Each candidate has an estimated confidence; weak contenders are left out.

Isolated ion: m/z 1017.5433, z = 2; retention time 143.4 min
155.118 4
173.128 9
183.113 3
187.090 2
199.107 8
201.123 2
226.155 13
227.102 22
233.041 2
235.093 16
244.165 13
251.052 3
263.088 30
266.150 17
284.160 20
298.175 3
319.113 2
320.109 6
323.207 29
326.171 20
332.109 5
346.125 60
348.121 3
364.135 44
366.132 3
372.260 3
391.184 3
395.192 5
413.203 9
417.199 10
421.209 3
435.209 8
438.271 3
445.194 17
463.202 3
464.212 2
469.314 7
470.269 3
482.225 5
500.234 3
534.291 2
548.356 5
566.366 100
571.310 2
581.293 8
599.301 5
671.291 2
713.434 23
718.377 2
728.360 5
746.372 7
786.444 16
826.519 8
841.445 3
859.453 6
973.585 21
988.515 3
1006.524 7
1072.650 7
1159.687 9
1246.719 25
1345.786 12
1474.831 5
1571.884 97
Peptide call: IC(+45.99)TVPEVSSVFIFPPKPK (99%)
Molecular formula: C96H152N20O24S2
Precursor mass error: -0.5 ppm
Peaks accounted for: 173.128 = internal-TV-CO | 183.113 = internal-TV-H2O | 199.107 = internal-PE-CO | 201.123 = internal-TV | 226.155 = y2-H2O | 227.102 = internal-PE | 233.041 = internal-C(+45.99)T-H2O | 235.093 = a2 | 244.165 = y2 | 251.052 = internal-C(+45.99)T | 263.088 = b2 | 298.175 = internal-TVP | 323.207 = internal-PPK | 326.171 = internal-VPE | 346.125 = b3-H2O | 364.135 = b3 | 372.260 = y3 | 413.203 = internal-PEVS | 421.209 = internal-SSVF | 435.209 = a4 | 445.194 = b4-H2O | 463.202 = b4 | 469.314 = y4 | 500.234 = internal-PEVSS | 566.366 = y5 | 599.301 = internal-PEVSSV | 671.291 = b6-H2O | 713.434 = y6 | 786.444 = y14++ | 826.519 = y7 | 973.585 = y8 | 1072.650 = y9 | 1159.687 = y10 | 1246.719 = y11 | 1345.786 = y12 | 1474.831 = y13 | 1571.884 = y14

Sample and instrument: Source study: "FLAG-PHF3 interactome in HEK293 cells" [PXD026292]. Source species: Homo sapiens. Recorded for this sample: strain: HEK293T; material: cells (anti-FLAG immunoprecipitate); treatment: empty vector control; time: 48 h after transfection; extract: glycine eluate, trypsin digest. The peptides come from proteins digested with trypsin. MS2 spectra: HCD, acquired on Q Exactive.